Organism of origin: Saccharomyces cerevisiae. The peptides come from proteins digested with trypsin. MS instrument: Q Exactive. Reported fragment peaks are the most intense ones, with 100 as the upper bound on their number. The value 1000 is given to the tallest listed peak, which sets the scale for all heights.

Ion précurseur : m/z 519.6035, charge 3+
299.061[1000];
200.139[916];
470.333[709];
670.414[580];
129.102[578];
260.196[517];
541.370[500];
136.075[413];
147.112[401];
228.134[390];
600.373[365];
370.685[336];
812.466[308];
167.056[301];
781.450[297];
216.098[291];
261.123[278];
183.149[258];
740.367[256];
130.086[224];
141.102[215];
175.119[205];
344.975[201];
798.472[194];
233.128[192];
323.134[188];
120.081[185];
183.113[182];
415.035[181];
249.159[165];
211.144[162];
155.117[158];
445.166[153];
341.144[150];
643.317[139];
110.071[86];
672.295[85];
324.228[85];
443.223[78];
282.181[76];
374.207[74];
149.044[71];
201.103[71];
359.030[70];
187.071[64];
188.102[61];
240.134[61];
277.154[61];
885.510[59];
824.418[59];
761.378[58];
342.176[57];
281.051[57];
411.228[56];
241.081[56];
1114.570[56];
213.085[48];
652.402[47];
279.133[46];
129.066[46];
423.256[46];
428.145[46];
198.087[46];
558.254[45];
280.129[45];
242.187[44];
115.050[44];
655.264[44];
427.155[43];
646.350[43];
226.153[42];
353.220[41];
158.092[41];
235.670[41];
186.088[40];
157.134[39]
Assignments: 129.102 -> y1-H2O; 130.086 -> y1-NH3; 147.112 -> y1; 200.139 -> a2; 228.134 -> b2; 235.670 -> y4++; 242.187 -> y2-H2O; 260.196 -> y2; 282.181 -> internal-API; 324.228 -> internal-PIL; 342.176 -> b3; 443.223 -> b4; 445.166 -> internal-NTND; 470.333 -> y4; 541.370 -> y5; 652.402 -> y6-H2O; 655.264 -> b6-NH3; 670.414 -> y6; 672.295 -> b6; 781.450 -> y7-NH3; 798.472 -> y7; 885.510 -> y8; 1114.570 -> y10
Likeliest peptide: NINTNDSQEAPILK (99%)
Modifications: none | Calculated mass: 1555.7842 Da | Precursor error: +2.9 ppm | Bond coverage: 10 of 13 | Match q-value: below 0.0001 | From protein: Transcriptional activator of sulfur metabolism MET4 (MET4, P32389) | Location: 410-423 | Protein's organism: Saccharomyces cerevisiae